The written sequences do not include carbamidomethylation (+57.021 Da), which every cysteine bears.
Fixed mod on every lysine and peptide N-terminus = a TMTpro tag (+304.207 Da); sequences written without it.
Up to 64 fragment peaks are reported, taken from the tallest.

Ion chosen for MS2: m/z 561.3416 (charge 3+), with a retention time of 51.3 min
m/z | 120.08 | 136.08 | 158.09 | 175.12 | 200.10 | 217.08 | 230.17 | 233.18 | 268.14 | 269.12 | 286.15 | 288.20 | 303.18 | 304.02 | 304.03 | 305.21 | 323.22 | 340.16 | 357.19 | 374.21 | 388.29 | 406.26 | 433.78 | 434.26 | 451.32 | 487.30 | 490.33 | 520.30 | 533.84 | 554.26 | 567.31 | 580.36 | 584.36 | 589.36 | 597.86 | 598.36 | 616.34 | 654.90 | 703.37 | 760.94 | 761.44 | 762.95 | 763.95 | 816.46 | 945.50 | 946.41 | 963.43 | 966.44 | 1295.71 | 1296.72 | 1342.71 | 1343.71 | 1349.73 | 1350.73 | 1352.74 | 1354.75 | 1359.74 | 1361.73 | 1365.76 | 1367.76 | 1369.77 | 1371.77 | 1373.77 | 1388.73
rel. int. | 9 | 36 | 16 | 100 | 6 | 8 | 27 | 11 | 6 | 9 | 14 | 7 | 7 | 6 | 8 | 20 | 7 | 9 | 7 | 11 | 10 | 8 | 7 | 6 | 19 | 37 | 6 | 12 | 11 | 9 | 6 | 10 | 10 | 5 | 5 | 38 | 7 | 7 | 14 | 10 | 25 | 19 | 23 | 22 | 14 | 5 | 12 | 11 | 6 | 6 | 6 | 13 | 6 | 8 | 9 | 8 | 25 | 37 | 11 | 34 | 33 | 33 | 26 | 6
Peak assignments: {"y1-NH3": 158.09, "y1": 175.12, "y2-NH3": 286.15, "y2": 303.18, "tag ion": 305.21, "y3-NH3": 357.19, "y3": 374.21, "b2++": 433.78, "y4": 487.30, "b3++": 490.33, "b4++": 533.84, "b5-H2O++": 589.36, "b5++": 598.36, "y5": 616.34, "b6++": 654.90, "y6": 703.37, "y7": 816.46, "y8": 945.50}
Interpretation: KELSEIAQR (firm, 99%)
Modifications: only the fixed ones
Precursor error: +0.6 ppm
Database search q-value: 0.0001
Observed mass: 1681.003 Da

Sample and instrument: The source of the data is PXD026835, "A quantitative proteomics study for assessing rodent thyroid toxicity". Source species: Rattus norvegicus. Conditions of this sample: strain: Wistar (RjHan:WI), male; material: liver; fraction: 2. For digestion, trypsin was used. Which instrument and fragmentation? Q Exactive HF and HCD.